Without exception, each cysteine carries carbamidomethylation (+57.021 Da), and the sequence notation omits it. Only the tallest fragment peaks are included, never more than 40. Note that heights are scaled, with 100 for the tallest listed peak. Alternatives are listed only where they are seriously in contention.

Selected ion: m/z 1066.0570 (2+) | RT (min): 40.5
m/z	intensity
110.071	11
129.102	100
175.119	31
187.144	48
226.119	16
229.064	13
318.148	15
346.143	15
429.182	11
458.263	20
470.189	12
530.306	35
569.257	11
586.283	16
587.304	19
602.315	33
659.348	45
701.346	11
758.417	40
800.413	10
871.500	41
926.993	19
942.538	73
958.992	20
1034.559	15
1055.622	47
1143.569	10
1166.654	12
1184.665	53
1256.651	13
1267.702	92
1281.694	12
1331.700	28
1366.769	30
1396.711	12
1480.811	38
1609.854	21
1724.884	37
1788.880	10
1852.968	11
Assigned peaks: 175.119 y(1) +R; 530.306 y(4) +NIQ; 659.348 y(5) +E; 758.417 y(6) +V; 871.500 y(7) +L; 942.538 y(8) +A; 1055.622 y(9) +L; 1184.665 y(10) +E; 1331.700 y(11) +M(ox); 1788.880 y(15); 958.992 y(16)^2 +K; 458.263 b(4); 587.304 b(5) +E; 701.346 b(6) +N; 800.413 b(7) +V; 1166.654 y(10)-H2O; 1267.702 y(11)-CH4SO; 1366.769 y(12)-CH4SO; 1480.811 y(13)-CH4SO; 1609.854 y(14)-CH4SO; 1724.884 y(15)-CH4SO; 1852.968 y(16)-CH4SO; 926.993 y(16)-CH4SO^2; 586.283 b(10)-H2O^2; 187.144 a(2)
Best match: TIKDENVM(ox)ELALVENIQR, almost certain, 99%
Mods: oxidation on M8; Calculated monoisotopic mass: 2130.0991 Da; Precursor mass error: +0.2 ppm; Intensity explained: 73%; Observed mass: 2130.099 Da

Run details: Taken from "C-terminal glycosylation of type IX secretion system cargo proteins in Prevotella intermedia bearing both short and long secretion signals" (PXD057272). The sample was sourced from Prevotella intermedia ATCC 25611 = DSM 20706. Sample details: strain: ATCC 25611; medium: brain-heart infusion and tryptic soy broth with hemin, vitamin K and cysteine; time: 24 h growth. The peptides come from proteins digested with trypsin. The measurements were made on Orbitrap Fusion Lumos.